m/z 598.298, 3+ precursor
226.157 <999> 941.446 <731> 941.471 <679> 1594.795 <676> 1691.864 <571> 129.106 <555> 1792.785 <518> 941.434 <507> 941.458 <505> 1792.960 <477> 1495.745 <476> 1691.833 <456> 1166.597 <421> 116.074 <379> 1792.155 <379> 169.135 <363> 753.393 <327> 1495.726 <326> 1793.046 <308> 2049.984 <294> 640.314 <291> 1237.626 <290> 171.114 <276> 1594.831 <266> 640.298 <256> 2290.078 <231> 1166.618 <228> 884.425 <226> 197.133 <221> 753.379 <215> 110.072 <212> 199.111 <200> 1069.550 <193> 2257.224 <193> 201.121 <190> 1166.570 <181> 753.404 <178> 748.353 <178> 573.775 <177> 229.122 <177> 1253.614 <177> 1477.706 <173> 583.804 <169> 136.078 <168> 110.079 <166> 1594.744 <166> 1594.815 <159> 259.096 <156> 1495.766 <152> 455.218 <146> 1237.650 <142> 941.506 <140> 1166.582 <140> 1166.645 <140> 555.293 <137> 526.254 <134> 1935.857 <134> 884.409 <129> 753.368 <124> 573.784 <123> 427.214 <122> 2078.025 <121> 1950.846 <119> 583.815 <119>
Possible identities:
  TPVEEAPKGMLARGSYS, probability 0.90
Modifications: none
Taxon: Homo sapiens
Order not shown by the fragments: A12-S17
Marked peaks: 136.08 is immonium Y; 171.11 is a2+; 199.11 is b2+; 427.21 is b4+; 583.80 is y11++; 640.30 is y6+; 748.35 is y14++; 753.39 is y7+; 884.43 is y8+; 941.45 is y9+; 1069.55 is y10+; 1166.60 is y11+; 1237.63 is y12+; 1477.71 is y14-H2O+; 1495.73 is y14+; 1594.80 is y15+; 1691.83 is y16+

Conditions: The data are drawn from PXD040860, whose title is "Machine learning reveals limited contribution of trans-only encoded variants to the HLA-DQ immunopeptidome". Source organism: Homo sapiens. Recorded for this sample: run type: fraction series; strain: IHW09100; material: HLA-homozygous B lymphoblastoid cells; medium: RPMI with 15% fetal bovine serum and sodium pyruvate; extract: HLA-DQ-bound peptides (SPVL3 antibody affinity eluate); fraction: RP-HPLC fraction 18. Digestion enzyme: none used. Instrument for these spectra: TripleTOF 5600.